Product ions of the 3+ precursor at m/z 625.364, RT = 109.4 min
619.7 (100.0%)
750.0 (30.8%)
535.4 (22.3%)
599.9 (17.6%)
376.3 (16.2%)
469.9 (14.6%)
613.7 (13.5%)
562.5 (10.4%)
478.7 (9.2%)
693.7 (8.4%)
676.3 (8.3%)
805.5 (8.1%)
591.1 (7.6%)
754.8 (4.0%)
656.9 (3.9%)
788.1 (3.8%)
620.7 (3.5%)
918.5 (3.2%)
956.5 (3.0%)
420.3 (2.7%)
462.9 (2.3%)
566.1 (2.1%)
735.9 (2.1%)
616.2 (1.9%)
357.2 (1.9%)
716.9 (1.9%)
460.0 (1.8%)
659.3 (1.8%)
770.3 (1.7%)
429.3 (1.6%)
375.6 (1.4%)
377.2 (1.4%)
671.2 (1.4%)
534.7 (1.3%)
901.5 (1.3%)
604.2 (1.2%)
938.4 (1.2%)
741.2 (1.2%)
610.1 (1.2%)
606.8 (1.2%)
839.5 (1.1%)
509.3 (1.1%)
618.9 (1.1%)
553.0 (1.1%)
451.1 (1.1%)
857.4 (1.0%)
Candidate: [TMT6plex]-AVAAEVSVLENWK[TMT6plex] - 0.99
PTMs: a TMT 6/10/11-plex tag on the N-terminus and a TMT 6/10/11-plex tag on K13
Theoretical neutral mass: 1873.0715 Da
Bonds covered: 5 of 12
Protein match: E3 ubiquitin-protein ligase TTC3 (Ttc3, O88196)
Residues: 1621-1633
Species: Mus musculus
Peak labels: 619.7 p-H2O+++ | 750.0 b12++ | 535.4 b9++ | 599.9 b10++ | 376.3 y1 | 469.9 b8-H2O++ | 562.5 y2 | 478.7 b8++ | 693.7 y10-H2O++ or y10-NH3++ | 676.3 y3 | 805.5 y4 | 591.1 b10-H2O++ | 656.9 b11++ | 918.5 y5 | 956.5 b8 | 420.3 b7-H2O++ | 377.2 y1 isotope

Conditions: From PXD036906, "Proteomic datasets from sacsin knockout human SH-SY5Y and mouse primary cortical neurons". Sample source (organism): Mus musculus. The protease used was trypsin. Peptide fragmentation: CID. Low-resolution MS/MS; allow 0.5 m/z on fragment masses.